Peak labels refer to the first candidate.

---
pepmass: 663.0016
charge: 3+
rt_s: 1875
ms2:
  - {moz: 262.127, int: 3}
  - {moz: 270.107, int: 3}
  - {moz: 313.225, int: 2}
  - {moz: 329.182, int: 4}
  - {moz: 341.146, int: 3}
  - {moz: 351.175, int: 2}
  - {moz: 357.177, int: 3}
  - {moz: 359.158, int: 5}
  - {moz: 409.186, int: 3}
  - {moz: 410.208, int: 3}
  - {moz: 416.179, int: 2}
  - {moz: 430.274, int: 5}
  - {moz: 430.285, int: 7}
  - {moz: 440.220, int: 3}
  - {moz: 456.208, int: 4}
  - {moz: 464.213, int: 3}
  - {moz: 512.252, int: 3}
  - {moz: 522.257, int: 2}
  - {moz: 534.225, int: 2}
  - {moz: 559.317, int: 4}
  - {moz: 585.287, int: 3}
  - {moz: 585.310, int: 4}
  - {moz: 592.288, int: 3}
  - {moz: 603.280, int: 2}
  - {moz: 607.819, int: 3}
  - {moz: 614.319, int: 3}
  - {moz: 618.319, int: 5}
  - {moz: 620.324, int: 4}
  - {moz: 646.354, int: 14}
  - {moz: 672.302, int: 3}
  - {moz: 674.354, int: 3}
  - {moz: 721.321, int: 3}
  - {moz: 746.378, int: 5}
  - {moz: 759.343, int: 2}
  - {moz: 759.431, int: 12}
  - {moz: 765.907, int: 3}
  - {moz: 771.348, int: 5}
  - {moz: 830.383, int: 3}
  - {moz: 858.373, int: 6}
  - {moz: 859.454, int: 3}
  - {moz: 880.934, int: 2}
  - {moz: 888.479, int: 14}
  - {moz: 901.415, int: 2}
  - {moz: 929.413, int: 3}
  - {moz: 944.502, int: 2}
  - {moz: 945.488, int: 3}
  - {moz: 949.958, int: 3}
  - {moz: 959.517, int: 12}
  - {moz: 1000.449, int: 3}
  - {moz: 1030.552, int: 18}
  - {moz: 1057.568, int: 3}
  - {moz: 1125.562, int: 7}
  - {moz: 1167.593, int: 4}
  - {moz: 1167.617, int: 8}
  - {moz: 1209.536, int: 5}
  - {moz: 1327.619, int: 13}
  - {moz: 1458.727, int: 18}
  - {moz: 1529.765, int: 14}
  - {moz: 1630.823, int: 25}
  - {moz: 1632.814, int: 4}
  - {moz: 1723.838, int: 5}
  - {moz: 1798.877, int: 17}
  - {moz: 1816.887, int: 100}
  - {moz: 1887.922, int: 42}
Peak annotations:
mz,ion
430.274,y_4+
559.317,y_5+
646.354,y_6+
759.431,y_7+
888.479,y_8+
959.517,y_9+
1030.552,y_10+
1167.617,y_11+
1458.727,y_14+
1529.765,y_15+
1630.823,y_16+
1816.887,y_18+
1887.922,y_19+
357.177,b_4+
1798.877,y_18-H2O+
440.220,b_5-H2O+
329.182,a_4+
351.175,int AHAA
359.158,int AGET
409.186,int HAAE
Interpretation: VAGETAGYAHAAEISEAAIR
Confidence: 99%
Lower-ranked matches: none in contention
Modifications: none | Molecular formula: C85H135N25O30 | Calculated mass: 1985.9807 Da | Mass error: +1.2 ppm | Intensity explained: 67% | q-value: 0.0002 | Protein match: Zn-dependent protease TldD (CCNA_03522, A0A0H3CDI5) | Position in protein: 72-91 | Taxon: Caulobacter vibrioides | Measured neutral mass: 1985.983 Da

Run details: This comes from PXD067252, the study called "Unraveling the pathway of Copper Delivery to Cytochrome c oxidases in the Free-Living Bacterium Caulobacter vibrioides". In terms of species, the sample is from Caulobacter vibrioides NA1000. Experimental condition: strain: NA1000; material: whole cells. Protein cleavage by trypsin. MS instrument: timsTOF Pro.